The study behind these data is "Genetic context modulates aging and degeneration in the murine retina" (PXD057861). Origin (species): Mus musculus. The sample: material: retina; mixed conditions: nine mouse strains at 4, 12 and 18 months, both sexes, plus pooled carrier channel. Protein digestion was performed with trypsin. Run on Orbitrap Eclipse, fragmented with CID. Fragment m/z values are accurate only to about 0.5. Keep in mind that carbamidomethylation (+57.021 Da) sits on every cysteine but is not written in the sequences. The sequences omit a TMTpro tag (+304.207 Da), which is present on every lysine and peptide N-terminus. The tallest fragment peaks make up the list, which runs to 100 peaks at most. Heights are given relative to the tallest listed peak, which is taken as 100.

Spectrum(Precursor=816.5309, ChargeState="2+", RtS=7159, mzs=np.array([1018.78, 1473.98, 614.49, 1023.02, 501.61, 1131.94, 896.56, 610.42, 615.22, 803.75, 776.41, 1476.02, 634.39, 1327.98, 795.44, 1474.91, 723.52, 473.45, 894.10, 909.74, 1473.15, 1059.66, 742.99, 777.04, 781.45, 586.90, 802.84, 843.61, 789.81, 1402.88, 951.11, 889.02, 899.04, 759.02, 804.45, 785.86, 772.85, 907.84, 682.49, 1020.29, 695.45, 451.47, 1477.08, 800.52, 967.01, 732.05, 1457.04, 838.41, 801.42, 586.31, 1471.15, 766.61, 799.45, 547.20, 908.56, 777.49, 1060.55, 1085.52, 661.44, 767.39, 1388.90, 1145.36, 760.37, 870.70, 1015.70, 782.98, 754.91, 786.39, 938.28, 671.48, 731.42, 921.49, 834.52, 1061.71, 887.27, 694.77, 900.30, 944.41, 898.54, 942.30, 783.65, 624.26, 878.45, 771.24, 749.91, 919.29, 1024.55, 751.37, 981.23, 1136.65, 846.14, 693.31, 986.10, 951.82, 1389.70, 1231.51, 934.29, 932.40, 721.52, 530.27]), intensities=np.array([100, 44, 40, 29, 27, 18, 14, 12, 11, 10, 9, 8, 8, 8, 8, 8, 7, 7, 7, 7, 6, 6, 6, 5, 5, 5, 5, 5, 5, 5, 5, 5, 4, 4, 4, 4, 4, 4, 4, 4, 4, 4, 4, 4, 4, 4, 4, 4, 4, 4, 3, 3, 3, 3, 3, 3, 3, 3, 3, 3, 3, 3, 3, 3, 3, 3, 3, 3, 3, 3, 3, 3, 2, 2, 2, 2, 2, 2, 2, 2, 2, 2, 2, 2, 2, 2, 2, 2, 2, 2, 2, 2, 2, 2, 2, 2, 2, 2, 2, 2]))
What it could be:
- PVLPVVLPLQPR | 0.30
Measured neutral mass: 1631.047 Da
Fragment annotation:
  473.45 a2+
  501.61 b2+
  610.42 y5+
  614.49 b3+
  723.52 y6+
  909.74 b6+
  1018.78 y9+
  1023.02 b7+
  1131.94 y10+